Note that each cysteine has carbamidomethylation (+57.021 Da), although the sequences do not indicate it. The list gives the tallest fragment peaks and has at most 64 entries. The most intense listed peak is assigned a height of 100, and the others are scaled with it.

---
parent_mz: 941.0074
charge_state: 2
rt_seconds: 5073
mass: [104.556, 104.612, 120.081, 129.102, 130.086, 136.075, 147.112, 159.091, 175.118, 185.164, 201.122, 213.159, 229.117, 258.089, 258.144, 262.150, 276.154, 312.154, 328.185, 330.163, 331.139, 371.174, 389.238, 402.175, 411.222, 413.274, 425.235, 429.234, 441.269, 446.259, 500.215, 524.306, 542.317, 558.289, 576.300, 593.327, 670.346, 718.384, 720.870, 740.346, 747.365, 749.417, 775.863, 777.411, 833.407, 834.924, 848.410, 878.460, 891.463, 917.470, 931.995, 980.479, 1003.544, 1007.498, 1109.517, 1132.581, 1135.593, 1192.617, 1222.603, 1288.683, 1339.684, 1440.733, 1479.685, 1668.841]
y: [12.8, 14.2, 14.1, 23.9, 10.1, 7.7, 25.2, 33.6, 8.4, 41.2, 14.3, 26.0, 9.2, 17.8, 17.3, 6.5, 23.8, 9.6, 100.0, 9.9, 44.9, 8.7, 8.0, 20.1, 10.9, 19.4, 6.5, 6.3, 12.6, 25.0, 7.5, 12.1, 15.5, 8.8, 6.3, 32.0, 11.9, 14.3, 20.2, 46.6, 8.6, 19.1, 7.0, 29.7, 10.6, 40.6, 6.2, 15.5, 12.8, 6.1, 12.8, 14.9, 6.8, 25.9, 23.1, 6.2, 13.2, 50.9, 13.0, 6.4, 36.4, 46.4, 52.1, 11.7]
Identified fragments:
328.19 → b(3)
1192.62 → y(11)
1440.73 → y(13)
185.16 → a(2)
834.92 → y(15)^2+
1339.68 → y(12)
593.33 → y(5)
777.41 → y(14)^2+
213.16 → b(2)
1007.50 → y(9)
147.11 → y(1)
446.26 → y(4)
129.10 → y(1)-H2O
276.15 → y(2)
720.87 → y(13)^2+
413.27 → a(4)
749.42 → y(7)
258.14 → y(2)-H2O
542.32 → b(5)
878.46 → y(8)
201.12 → ID-CO internal
120.08 → imm F
1135.59 → y(10)
932.00 → precursor-H2O^2+
891.46 → y(16)^2+
441.27 → b(4)
524.31 → b(5)-H2O
670.35 → y(12)^2+
1668.84 → y(15)
130.09 → y(1)-NH3
330.16 → DIT internal
312.15 → DIT-H2O internal
229.12 → ID internal
389.24 → y(3)
1003.54 → b(9)
1288.68 → b(12)
576.30 → y(5)-NH3
429.23 → y(4)-NH3
1132.58 → b(10)
Sequence: VIDITFGKEEGVFGLEK
Match probability: 0.99
Calculated mass: 1879.9931 Da; Mass error: +3.8 ppm; Cleavages seen: 15 of 16; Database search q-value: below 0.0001; Observed mass: 1880.000 Da; Order not shown by the fragments: G11-V12

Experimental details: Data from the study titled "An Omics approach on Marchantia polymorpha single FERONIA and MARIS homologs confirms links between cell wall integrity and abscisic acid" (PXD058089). The sample originates from Marchantia polymorpha. Protease used: trypsin. For these measurements the instrument was Q Exactive Plus and fragmentation was done by HCD.